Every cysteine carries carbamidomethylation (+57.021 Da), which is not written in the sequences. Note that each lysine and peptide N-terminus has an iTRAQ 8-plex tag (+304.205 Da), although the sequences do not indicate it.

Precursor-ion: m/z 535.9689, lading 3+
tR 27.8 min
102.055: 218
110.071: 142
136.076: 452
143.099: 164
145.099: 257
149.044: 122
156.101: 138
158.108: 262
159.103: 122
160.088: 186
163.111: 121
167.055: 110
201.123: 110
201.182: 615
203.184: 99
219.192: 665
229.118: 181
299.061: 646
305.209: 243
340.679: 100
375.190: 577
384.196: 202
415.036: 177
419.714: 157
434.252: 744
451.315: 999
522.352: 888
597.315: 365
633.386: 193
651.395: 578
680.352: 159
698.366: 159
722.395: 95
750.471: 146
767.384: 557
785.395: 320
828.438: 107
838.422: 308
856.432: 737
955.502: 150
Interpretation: EYTSAVEAK (confidence 99%)
Theoretical neutral mass: 1604.8871 Da; Share of listed intensity explained: 61%; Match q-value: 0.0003; Measured neutral mass: 1604.885 Da; Stretches of unproven order: none
Peak assignments: 102.055 = imm(E); 136.076 = imm(Y); 201.123 = internal-VE-CO; 229.118 = internal-VE; 305.209 = intact tag; 434.252 = b(1); 451.315 = y(1); 522.352 = y(2); 597.315 = b(2); 633.386 = y(3)-H2O; 651.395 = y(3); 680.352 = b(3)-H2O; 698.366 = b(3); 750.471 = y(4); 767.384 = b(4)-H2O; 785.395 = b(4); 828.438 = a(5); 838.422 = b(5)-H2O; 856.432 = b(5); 955.502 = b(6)

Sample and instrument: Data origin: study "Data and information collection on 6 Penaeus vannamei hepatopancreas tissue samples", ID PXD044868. Species: Penaeus vannamei. Experimental condition: material: hepatopancreas; treatment: white spot syndrome virus infection; time: 12 h post infection. Digestion was done with trypsin. MS instrument: Q Exactive HF.